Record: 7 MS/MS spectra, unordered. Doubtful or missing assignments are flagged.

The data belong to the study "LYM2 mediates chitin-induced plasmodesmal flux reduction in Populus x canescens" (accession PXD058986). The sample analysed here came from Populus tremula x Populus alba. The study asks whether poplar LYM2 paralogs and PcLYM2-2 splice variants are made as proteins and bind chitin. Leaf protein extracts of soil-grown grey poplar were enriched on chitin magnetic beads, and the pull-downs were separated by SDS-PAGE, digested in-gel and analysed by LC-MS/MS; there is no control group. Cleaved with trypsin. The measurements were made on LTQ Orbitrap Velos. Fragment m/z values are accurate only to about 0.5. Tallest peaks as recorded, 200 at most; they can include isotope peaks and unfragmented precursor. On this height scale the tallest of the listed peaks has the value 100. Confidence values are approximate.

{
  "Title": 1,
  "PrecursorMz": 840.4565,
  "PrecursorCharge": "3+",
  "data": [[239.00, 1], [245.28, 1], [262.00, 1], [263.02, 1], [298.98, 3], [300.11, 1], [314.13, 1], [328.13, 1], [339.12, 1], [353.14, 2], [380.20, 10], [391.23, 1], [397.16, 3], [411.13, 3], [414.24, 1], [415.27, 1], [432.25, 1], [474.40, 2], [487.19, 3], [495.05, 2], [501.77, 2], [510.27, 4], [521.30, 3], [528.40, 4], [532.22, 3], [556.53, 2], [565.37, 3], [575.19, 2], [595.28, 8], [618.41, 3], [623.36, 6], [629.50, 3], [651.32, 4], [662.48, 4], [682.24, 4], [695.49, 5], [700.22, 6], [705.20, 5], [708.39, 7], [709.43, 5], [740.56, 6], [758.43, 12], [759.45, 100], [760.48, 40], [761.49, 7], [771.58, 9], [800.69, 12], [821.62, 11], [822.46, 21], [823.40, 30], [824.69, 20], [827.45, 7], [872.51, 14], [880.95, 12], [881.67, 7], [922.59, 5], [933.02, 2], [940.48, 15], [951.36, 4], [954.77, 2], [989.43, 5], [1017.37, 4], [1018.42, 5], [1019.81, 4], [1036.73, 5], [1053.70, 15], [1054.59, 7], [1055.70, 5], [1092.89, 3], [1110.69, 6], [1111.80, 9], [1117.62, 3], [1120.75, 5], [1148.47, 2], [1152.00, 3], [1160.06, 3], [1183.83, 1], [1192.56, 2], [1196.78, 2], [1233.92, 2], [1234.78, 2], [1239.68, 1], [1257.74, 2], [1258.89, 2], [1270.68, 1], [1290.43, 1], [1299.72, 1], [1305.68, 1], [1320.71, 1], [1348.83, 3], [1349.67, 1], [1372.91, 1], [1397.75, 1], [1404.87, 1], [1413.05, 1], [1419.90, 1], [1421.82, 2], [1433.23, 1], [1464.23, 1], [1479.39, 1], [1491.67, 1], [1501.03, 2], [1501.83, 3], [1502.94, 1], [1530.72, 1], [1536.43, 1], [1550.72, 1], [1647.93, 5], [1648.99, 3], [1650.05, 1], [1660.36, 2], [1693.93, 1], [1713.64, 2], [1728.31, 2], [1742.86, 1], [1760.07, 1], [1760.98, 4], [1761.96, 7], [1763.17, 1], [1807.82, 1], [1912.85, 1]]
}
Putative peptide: TVVDIIGELLGFN[Deamidated]QFIPPFATAR
Match confidence: about even
Not ruled out: TVVDIIGELLGFNQ[Deamidated]FIPPFATAR, about even
The fragments leave the site open.
Neutral mass: 2518.348 Da
Annotation for the leading candidate: y7^2 = 380.20; b4-H2O = 397.16; b5 = 528.40; y5 = 565.37; b12^2 = 629.50; y6 = 662.48; y7 = 759.45; y7+i = 760.48; b15^2 = 824.69; b8 = 827.45; y8 = 872.51; b16^2 = 880.95; b9-H2O = 922.59; b9 or y17^2 = 940.48; b10 = 1053.70; b10+i = 1054.59; y21^2 = 1160.06; b12 = 1257.74; b15 = 1647.93; b15+i = 1648.99; b16 = 1760.98

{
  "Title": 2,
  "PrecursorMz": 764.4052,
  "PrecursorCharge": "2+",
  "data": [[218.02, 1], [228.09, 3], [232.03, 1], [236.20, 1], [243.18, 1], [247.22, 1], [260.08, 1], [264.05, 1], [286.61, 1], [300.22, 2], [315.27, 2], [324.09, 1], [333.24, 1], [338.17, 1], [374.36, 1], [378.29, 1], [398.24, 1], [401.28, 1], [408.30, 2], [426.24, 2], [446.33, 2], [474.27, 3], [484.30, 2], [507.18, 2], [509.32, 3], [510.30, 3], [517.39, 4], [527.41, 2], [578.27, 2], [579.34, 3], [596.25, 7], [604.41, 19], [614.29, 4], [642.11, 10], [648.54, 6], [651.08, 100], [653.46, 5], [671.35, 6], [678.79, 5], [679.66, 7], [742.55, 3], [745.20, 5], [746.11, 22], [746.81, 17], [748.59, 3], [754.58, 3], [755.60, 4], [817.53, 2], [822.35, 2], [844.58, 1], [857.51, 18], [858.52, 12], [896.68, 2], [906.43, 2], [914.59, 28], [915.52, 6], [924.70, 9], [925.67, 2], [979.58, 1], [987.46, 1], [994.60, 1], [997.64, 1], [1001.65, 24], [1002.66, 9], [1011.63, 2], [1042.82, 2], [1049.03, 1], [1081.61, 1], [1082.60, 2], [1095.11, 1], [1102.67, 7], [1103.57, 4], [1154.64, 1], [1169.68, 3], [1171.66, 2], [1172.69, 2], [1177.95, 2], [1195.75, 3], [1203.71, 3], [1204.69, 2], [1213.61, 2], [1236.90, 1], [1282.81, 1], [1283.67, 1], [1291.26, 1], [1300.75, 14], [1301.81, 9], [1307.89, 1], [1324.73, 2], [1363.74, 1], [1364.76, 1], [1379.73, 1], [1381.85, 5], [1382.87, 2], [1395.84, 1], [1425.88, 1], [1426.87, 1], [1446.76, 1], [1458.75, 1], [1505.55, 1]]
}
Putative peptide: INPTTSGPGVSALE[Carbamidomethyl]K
Match confidence: more likely than not
Neutral mass: 1526.796 Da
Annotation: b2 = 228.09; b4-H2O = 408.30; b4 = 426.24; y3 = 446.33; b5-H2O = 509.32; b5-NH3 = 510.30; y4 = 517.39; b6-H2O = 596.25; y5 = 604.41; b6 = 614.29; y13-H2O^2 = 642.11; y13^2 = 651.08; b7-H2O = 653.46; b7 = 671.35; y7-H2O = 742.55; p-H2O^2 = 755.60; y8 = 857.51; y8+i = 858.52; y9 = 914.59; y9+i = 915.52; b10 = 924.70; b10+i = 925.67; y10 = 1001.65; y10+i = 1002.66; b11 = 1011.63; y11 = 1102.67; y11+i = 1103.57; b13 = 1195.75; y12 = 1203.71; y12+i = 1204.69; y13 = 1300.75; y13+i = 1301.81; b14 = 1381.85; b14+i = 1382.87

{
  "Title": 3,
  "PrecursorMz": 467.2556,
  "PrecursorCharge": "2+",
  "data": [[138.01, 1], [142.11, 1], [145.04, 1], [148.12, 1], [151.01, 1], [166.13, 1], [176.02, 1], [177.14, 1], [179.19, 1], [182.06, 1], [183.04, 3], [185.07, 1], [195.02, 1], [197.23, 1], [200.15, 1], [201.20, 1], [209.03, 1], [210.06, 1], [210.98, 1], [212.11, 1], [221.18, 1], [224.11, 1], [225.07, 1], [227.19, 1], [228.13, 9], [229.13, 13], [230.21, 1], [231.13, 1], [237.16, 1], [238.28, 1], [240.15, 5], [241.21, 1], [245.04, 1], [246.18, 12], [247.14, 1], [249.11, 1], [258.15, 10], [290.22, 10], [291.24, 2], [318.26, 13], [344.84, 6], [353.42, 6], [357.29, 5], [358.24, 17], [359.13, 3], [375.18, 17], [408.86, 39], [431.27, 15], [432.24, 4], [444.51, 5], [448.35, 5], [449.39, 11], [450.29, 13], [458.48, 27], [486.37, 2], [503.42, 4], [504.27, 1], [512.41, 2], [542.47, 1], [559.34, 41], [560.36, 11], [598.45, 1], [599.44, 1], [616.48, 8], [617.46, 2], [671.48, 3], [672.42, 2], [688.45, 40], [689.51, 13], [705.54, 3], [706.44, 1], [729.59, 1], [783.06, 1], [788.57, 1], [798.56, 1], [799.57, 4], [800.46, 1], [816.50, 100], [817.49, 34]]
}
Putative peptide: [Carbamidomethyl]-FLLQEQV
Match confidence: highly likely
Bond coverage: 5 of 6; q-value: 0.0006; Neutral mass: 932.497 Da; Order taken from the database: F1-L2
Annotation: y2-H2O = 228.13; y2-NH3 = 229.13; y2 = 246.18; a2 = 290.22; b2 = 318.26; y3-H2O = 357.29; y3-NH3 = 358.24; y3-NH3+i = 359.13; y3 = 375.18; b3 = 431.27; b3+i = 432.24; p-H2O^2 = 458.48; y4-NH3 = 486.37; y4 = 503.42; y4+i = 504.27; b4 = 559.34; b4+i = 560.36; y5 = 616.48; y5+i = 617.46; b5-NH3 = 671.48; b5-NH3+i = 672.42; b5 = 688.45; b5+i = 689.51; b6-NH3 = 799.57; b6-NH3+i = 800.46; b6 = 816.50; b6+i = 817.49

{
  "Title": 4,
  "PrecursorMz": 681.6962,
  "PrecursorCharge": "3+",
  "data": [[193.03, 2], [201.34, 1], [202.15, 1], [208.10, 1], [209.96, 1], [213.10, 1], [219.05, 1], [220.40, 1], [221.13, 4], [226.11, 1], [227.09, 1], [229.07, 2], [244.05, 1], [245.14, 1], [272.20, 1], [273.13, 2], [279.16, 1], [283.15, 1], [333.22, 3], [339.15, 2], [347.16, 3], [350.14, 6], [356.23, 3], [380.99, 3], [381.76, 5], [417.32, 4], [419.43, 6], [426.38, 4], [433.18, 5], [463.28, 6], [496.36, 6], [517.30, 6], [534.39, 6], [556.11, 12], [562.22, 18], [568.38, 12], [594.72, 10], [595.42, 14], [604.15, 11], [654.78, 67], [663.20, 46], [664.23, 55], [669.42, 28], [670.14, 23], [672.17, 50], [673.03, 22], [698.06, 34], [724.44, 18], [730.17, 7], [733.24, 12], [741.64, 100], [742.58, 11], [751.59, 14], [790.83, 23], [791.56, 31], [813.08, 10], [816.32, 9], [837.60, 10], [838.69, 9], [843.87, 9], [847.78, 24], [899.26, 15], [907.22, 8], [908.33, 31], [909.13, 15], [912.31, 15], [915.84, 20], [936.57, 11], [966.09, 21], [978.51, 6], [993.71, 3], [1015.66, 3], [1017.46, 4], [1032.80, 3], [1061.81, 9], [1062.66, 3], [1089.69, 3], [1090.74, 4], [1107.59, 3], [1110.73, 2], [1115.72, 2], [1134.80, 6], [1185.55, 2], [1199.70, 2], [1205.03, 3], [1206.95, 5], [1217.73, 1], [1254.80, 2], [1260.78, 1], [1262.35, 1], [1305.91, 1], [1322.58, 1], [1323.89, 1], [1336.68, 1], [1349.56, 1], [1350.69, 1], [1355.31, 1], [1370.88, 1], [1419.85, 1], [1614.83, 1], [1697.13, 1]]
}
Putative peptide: GYELVSGGTENHLVLVN[Deamidated]LK
Match confidence: about even
Not ruled out: GYELVSGGTEN[Deamidated]HLVLVNLK, less likely
The fragments leave the site open.
Neutral mass: 2042.067 Da
Annotation for the leading candidate: b2 = 221.13; b3 = 350.14; b4 = 463.28; a5 = 534.39; b5 = 562.22; y12^2 or y6-NH3 = 669.42; y13^2 = 698.06; y14^2 = 741.64; y15^2 = 790.83; y16^2 = 847.78; y17^2 = 912.31; y8 = 936.57; y18^2 = 993.71; b11 = 1107.59

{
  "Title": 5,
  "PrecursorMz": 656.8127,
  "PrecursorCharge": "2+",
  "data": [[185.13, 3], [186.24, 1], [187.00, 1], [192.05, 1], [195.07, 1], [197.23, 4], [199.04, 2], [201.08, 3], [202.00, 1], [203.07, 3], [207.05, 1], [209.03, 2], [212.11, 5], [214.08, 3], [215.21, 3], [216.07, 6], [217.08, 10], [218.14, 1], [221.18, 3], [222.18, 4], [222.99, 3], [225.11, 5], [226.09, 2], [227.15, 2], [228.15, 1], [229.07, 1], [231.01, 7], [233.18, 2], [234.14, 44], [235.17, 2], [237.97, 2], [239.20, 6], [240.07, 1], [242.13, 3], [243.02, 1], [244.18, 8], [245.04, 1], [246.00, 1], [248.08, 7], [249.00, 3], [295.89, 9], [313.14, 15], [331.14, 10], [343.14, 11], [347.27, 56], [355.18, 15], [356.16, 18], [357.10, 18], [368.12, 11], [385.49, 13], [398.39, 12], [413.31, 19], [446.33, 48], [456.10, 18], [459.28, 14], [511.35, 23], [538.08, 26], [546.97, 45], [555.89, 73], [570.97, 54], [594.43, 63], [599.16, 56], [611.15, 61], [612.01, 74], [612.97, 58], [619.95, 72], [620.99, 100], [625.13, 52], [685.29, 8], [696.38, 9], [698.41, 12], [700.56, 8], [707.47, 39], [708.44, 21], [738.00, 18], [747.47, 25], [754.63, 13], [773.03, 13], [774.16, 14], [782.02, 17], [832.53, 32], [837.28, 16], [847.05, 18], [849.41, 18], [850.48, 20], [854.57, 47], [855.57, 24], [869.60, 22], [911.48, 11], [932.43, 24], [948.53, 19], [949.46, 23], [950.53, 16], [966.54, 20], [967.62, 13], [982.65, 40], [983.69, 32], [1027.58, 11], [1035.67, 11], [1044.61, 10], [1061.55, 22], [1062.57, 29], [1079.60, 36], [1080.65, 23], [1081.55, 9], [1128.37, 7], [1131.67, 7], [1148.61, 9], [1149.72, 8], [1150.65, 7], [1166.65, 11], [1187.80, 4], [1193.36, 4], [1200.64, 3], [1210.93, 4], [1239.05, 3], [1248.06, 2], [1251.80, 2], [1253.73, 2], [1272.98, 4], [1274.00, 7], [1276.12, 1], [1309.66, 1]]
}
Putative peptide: N[Deamidated]SQQM[Oxidation]NFVISK
Match confidence: almost certain
Bond coverage: 9 of 10; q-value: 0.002; Neutral mass: 1311.611 Da; Order taken from the database: N6-F7
Annotation: b2-H2O = 185.13; b2 = 203.07; y2-H2O = 216.07; y2-NH3 = 217.08; y2 = 234.14; b3-H2O = 313.14; b3 = 331.14; y3 = 347.27; y4 = 446.33; b4 = 459.28; y9^2 = 555.89; y10^2 = 599.16; y6 = 707.47; y6+i = 708.44; b7-H2O = 849.41; b7-NH3 = 850.48; y7 = 854.57; y7+i = 855.57; b8-H2O = 948.53; b8-NH3 = 949.46; b8-NH3+i = 950.53; b8 = 966.54; b8+i = 967.62; y8 = 982.65; b9-H2O = 1061.55; b9-NH3 = 1062.57; b9 = 1079.60; b9+i = 1080.65; b10-H2O = 1148.61; b10-H2O+i = 1149.72; b10 = 1166.65

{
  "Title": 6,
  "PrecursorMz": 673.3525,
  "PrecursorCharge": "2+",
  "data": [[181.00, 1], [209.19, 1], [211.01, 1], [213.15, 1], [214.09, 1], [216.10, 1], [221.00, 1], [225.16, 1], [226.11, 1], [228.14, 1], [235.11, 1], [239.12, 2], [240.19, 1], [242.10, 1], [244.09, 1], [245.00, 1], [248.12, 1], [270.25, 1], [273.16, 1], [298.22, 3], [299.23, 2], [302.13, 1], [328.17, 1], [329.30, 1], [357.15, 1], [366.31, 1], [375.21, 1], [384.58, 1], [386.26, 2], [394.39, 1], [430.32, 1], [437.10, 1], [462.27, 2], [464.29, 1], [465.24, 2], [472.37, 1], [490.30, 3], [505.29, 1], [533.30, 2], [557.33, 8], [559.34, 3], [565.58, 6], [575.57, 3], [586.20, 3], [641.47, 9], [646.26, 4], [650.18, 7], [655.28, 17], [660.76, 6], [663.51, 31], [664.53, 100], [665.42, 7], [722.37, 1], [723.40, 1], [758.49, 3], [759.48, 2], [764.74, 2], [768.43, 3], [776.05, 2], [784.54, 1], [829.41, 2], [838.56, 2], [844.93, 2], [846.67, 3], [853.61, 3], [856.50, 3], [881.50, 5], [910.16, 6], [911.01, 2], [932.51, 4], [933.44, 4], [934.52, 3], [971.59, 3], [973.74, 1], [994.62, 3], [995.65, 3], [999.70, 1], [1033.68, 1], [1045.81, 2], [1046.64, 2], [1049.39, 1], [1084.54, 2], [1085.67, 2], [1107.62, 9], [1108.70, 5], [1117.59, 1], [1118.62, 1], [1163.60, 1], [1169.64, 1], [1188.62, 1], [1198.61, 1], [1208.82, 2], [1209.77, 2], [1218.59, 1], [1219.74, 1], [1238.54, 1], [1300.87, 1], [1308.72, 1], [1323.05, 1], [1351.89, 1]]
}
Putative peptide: HTLIIYDDLS[Formyl]K
Match confidence: highly likely
Bond coverage: 7 of 10; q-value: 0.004; Neutral mass: 1344.690 Da; Order taken from the database: Y6-D7, L9-K11
Annotation: b2 = 239.12; y4 = 490.30; p-H2O^2 = 664.53; y6 = 768.43; b7-H2O = 838.56; b7 = 856.50; y7 = 881.50; b8 = 971.59; y8 = 994.62; y9 = 1107.62; y9+i = 1108.70; y10 = 1208.82; y10+i = 1209.77

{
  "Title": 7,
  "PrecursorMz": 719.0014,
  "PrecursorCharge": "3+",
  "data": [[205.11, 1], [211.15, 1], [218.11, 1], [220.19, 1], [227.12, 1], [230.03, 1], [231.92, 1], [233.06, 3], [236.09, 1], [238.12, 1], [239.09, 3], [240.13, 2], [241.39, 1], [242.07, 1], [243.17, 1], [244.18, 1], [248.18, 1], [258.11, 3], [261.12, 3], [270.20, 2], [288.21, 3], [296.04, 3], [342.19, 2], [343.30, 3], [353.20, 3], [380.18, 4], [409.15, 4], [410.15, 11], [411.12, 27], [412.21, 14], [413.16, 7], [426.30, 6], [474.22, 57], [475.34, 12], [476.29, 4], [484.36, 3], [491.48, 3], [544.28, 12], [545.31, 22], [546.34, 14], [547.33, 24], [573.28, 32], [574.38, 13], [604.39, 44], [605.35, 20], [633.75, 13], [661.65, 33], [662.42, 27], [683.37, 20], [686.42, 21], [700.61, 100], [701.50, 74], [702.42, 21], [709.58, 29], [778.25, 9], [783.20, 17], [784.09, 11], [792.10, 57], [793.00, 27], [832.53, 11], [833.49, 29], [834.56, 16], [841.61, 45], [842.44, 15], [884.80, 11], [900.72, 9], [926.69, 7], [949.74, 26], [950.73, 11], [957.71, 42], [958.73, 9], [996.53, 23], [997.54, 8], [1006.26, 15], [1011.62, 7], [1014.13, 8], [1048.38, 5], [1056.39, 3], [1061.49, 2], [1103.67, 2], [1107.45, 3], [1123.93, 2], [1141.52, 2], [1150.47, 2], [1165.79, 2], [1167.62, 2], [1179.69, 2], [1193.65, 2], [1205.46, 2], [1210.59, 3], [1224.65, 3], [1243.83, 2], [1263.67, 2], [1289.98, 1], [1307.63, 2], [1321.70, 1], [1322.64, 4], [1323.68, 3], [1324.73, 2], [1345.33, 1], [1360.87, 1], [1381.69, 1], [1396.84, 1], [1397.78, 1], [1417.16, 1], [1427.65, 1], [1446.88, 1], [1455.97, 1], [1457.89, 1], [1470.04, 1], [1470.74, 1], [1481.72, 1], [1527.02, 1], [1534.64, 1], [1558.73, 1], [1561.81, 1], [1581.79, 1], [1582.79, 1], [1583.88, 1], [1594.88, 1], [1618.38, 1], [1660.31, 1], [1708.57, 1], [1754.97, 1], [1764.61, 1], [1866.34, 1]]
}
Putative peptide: no reliable match
Neutral mass: 2153.982 Da